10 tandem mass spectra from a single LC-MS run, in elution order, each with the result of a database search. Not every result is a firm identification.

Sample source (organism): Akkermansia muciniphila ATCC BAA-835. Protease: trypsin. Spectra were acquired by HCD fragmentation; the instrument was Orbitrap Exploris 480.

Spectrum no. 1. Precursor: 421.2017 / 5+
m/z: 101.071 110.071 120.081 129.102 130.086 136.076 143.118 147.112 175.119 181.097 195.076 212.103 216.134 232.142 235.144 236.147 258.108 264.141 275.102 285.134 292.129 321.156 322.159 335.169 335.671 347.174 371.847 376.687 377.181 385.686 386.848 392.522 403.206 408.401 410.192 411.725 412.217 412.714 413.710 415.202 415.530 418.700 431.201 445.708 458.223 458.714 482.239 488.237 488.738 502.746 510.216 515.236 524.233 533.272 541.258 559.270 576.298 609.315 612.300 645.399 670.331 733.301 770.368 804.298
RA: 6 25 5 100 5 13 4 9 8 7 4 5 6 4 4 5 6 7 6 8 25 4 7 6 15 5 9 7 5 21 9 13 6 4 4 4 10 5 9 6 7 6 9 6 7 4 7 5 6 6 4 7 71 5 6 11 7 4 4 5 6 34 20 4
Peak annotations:
175.119 y1
445.708 y7^2
418.700 b7^2
502.746 b9^2
413.710 y7-64^2
410.192 b7-17^2
458.223 b8-18^2
458.714 b8-17^2
408.401 precursor-64^5
110.071 immonium H
120.081 immonium F
Putative peptide: RHNFHGSPAAHGSM[+15.9949]MHRR
Posterior probability: 30%
Alternative assignments: RHNFHGSPAAHGSMM[+15.9949]HRR 30%; anything else 40%
The fragments leave the site open.

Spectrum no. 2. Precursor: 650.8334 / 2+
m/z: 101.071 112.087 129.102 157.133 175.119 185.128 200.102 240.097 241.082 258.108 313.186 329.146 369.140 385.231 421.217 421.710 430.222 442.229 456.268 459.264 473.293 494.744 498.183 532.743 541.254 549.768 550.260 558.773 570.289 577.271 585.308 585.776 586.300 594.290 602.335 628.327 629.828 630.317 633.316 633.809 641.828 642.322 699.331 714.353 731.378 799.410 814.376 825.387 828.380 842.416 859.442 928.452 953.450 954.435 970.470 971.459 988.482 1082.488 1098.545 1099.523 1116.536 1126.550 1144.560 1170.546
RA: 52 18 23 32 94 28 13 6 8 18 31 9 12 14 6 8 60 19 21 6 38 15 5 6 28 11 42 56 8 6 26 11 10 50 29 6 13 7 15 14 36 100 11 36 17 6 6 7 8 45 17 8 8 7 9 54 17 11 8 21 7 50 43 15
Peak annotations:
175.119 y1
473.293 y4
602.335 y5
731.378 y6
859.442 y7
430.222 y7^2
988.482 y8
494.744 y8^2
1116.536 y9
558.773 y9^2
594.290 y10^2
185.128 b2
313.186 b3
442.229 b4
570.289 b5
699.331 b6
828.380 b7
1126.550 b10
385.231 y3-17
456.268 y4-17
585.308 y5-17
714.353 y6-17
842.416 y7-17
421.217 y7-18^2
421.710 y7-17^2
970.470 y8-18
971.459 y8-17
1099.523 y9-17
549.768 y9-18^2
550.260 y9-17^2
1170.546 y10-17
585.776 y10-17^2
157.133 a2
1098.545 a10
641.828 precursor-18^2
642.322 precursor-17^2
200.102 int. AQ
240.097 int. QE-18
258.108 int. QE
329.146 int. AQE
101.071 immonium Q
112.087 immonium R-17
Putative peptide: LAQEQEEAARR
Posterior probability: 99%
Molecular formula: C52H89N19O20

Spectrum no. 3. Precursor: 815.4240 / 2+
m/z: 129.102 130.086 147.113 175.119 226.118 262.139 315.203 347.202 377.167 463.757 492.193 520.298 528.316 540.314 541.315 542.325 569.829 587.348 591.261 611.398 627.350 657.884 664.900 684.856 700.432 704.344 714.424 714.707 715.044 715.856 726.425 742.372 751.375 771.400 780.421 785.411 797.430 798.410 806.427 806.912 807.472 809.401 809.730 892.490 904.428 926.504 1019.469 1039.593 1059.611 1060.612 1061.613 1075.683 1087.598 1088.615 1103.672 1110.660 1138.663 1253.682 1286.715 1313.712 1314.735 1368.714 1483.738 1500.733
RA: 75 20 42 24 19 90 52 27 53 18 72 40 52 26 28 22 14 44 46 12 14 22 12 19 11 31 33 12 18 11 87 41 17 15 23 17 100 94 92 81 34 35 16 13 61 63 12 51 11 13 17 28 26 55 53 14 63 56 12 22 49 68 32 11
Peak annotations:
147.113 y1
262.139 y2
377.167 y3
492.193 y4
591.261 y5
704.344 y6
904.428 y8
715.856 y13^2
611.398 b6
726.425 b7
926.504 b9
463.757 b9^2
1039.593 b10
520.298 b10^2
1138.663 b11
569.829 b11^2
1253.682 b12
627.350 b12^2
1368.714 b13
684.856 b13^2
1483.738 b14
742.372 b14^2
129.102 y1-18
130.086 y1-17
771.400 y14-17^2
1110.660 a11
806.427 precursor-18^2
806.912 precursor-17^2
Putative peptide: AKGRVVDAEIVDDDK
Posterior probability: 99%
Molecular formula: C68H116N20O26

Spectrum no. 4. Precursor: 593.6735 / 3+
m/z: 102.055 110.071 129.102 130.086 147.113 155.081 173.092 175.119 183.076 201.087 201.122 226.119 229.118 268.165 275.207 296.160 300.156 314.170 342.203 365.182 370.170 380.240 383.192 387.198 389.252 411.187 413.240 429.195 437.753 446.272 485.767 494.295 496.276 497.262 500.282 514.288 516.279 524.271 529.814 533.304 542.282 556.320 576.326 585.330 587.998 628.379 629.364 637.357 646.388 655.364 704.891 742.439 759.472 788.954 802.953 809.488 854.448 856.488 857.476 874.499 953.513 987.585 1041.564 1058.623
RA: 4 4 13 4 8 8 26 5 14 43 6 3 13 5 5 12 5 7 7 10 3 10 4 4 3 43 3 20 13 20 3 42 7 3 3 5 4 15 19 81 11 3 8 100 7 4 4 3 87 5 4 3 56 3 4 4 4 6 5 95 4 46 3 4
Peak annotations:
175.119 y1
809.488 y7
485.767 b9^2
655.364 b12^2
704.891 b13^2
802.953 b15^2
587.998 precursor-17^3
102.055 immonium E
Putative peptide: RAMEAVGVRPEIVPVR
Posterior probability: 90%
Molecular formula: C77H135N25O21S
Probably mixed in: EALDLLSGNKK/2 at m/z 594.34, with y1 147.113, b2 201.087, y2 275.207, b3 314.170, y3 389.252, b4 429.195, y4 446.272, y5 533.304, b5 542.282, y6 646.388, y7 759.472, y8 874.499, y9 987.585, b10 1041.564, y10 1058.623

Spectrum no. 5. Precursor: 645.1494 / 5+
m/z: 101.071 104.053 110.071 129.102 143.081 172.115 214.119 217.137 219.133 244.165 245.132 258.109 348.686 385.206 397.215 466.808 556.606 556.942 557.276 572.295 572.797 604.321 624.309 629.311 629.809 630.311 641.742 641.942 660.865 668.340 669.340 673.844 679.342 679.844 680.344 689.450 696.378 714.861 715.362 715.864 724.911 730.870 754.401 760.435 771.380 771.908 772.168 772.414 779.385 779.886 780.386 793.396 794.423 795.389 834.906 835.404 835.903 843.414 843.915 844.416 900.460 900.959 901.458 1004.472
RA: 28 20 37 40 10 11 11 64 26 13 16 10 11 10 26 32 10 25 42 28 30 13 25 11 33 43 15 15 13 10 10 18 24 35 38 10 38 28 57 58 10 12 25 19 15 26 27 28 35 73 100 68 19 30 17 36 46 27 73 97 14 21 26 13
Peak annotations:
696.378 y6
348.686 y6^2
397.215 y7^2
604.321 y11^2
660.865 y12^2
724.911 y13^2
760.435 y14^2
624.309 b11^2
673.844 b12^2
730.870 b13^2
795.389 b14^2
679.342 y6-17
843.414 b15-17^2
641.742 precursor-17^5
101.071 immonium Q
110.071 immonium H
641.942 precursor-17^5 M+1
Putative peptide: HPDRKQAVEDAVNEIAKITGQKPSVTYAR
Posterior probability: 90%
Molecular formula: C139H229N43O45

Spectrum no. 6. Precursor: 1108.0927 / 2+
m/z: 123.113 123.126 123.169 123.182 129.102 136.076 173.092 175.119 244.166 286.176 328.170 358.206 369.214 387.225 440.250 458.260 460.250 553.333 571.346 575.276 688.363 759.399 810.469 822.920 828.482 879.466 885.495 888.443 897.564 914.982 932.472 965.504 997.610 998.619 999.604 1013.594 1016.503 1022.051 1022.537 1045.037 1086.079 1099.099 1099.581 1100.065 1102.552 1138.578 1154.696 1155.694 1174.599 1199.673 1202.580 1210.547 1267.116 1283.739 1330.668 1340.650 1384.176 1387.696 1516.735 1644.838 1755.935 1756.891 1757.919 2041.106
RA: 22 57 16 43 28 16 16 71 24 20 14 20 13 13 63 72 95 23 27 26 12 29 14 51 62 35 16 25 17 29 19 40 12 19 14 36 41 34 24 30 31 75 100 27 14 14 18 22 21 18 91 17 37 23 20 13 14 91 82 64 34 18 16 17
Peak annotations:
175.119 y1
460.250 y4
575.276 y5
688.363 y6
759.399 y7
888.443 y8
1016.503 y9
1202.580 y10
1330.668 y11
1387.696 y12
1516.735 y13
1644.838 y14
822.920 y14^2
1757.919 y15
879.466 y15^2
914.982 y16^2
965.504 y17^2
1022.051 y18^2
173.092 b2
286.176 b3
387.225 b4
458.260 b5
571.346 b6
828.482 b8
885.495 b9
1013.594 b10
1199.673 b11
1755.935 b16
369.214 b4-18
440.250 b5-18
553.333 b6-18
810.469 b8-18
1099.581 precursor-17^2
Putative peptide: TALTAIKEGKWQEALDAVDR
Posterior probability: 99%
Molecular formula: C97H159N27O32

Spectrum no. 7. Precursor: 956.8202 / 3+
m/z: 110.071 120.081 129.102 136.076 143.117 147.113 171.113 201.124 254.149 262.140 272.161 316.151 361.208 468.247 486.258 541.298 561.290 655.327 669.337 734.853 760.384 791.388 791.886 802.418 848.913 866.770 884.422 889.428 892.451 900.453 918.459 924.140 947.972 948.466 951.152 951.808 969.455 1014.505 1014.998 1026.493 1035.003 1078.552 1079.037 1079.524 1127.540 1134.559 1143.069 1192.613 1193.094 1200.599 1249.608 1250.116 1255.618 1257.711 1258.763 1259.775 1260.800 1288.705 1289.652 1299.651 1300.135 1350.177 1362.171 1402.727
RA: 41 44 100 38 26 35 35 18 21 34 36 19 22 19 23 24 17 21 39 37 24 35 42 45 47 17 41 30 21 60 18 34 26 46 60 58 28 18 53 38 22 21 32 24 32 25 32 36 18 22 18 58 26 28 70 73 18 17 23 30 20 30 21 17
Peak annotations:
147.113 y1
262.140 y2
361.208 y3
561.290 y5
760.384 y7
889.428 y8
1026.493 y9
1127.540 y10
1255.618 y11
791.388 y13^2
884.422 y15^2
1014.505 y17^2
1078.552 y18^2
1249.608 y21^2
171.113 b2
272.161 b3
486.258 b5
129.102 y1-18
254.149 b3-18
468.247 b5-18
143.117 a2
951.152 precursor-17^3
316.151 int. TVD
110.071 immonium H
120.081 immonium F
136.076 immonium Y
791.886 y13^2 M+1
Putative peptide: VATVDVQKLFADYYKTHEAQAEVDK
Posterior probability: 99%
Molecular formula: C129H198N32O42

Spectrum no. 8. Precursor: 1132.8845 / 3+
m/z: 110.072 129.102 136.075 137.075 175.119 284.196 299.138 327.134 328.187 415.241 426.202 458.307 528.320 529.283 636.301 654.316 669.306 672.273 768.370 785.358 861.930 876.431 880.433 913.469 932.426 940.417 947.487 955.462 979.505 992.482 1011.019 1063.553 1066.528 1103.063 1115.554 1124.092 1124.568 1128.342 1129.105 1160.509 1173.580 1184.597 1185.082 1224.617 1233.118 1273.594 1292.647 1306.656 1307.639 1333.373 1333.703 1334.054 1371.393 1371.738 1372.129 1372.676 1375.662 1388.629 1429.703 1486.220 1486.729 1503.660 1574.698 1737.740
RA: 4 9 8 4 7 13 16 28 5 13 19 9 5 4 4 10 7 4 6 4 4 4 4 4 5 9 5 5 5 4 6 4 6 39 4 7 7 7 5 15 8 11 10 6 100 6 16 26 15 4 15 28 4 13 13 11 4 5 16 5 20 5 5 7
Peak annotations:
175.119 y1
458.307 y4
1292.647 y12
1429.703 y13
1486.729 y14
861.930 y16^2
1011.019 y20^2
1103.063 y22^2
1184.597 y23^2
1233.118 y24^2
1306.656 y25^2
1486.220 y28^2
327.134 b2
426.202 b3
654.316 b5
785.358 b6
932.426 b7
1224.617 y24-17^2
636.301 b5-18
299.138 a2
284.196 int. IVA
328.187 int. VLD
110.072 immonium H
136.075 immonium Y
Putative peptide: YYVLDMFPYPSGAGLHVGHPEGYTATDIVAR
Posterior probability: 90%
Molecular formula: C157H226N38O45S

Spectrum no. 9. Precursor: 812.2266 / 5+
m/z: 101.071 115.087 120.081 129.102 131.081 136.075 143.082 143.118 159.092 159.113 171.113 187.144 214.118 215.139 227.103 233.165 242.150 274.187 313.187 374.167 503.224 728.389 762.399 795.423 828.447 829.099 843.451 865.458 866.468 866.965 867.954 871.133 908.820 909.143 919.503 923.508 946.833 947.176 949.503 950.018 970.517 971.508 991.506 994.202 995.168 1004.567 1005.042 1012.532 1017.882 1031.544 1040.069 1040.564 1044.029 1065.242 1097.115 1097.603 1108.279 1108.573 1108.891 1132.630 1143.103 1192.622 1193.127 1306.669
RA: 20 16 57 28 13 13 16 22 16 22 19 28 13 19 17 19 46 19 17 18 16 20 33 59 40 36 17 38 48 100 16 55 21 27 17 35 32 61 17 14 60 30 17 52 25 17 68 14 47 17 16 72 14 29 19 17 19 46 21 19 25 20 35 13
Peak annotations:
728.389 y12^2
949.503 y17^2
1143.103 y21^2
762.399 y21^3
1192.622 y22^2
795.423 y22^3
828.447 y23^3
871.133 y24^3
908.820 y25^3
946.833 y26^3
970.517 y27^3
994.202 y28^3
1017.882 y29^3
1065.242 y31^3
374.167 b4
1005.042 y18-17^2
503.224 b5-18
131.081 a2
214.118 int. AAA
101.071 immonium Q
120.081 immonium F
136.075 immonium Y
947.176 y26^3 M+1
1193.127 y22^2 M+1
Putative peptide: SANTFTLEAAAAANIQVVGSDKGSQAVHDLIVAYQANRR
Posterior probability: 90%
Molecular formula: C174H282N54O58

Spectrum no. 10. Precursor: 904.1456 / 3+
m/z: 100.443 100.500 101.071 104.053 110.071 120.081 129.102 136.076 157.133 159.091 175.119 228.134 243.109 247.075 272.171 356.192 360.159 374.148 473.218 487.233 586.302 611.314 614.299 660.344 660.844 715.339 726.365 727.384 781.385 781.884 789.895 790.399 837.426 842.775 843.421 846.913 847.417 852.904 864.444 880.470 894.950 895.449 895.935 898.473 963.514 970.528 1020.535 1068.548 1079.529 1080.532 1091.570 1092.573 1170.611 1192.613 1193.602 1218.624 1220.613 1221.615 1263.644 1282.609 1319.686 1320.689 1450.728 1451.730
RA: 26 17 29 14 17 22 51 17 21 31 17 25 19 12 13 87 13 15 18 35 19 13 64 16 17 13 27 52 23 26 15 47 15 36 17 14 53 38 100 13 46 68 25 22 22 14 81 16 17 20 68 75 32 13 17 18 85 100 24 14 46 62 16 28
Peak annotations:
175.119 y1
1020.535 y9
1091.570 y10
864.444 y17^2
228.134 b2
1451.730 b13
726.365 b13^2
895.449 b17^2
837.426 b16-17^2
101.071 a1
898.473 precursor-17^3
104.053 immonium M
120.081 immonium F
1092.573 y10 M+1
Putative peptide: QVLEEMRPVSPGQPAAVEFAEAAKR
Posterior probability: 90%
Molecular formula: C118H192N34O37S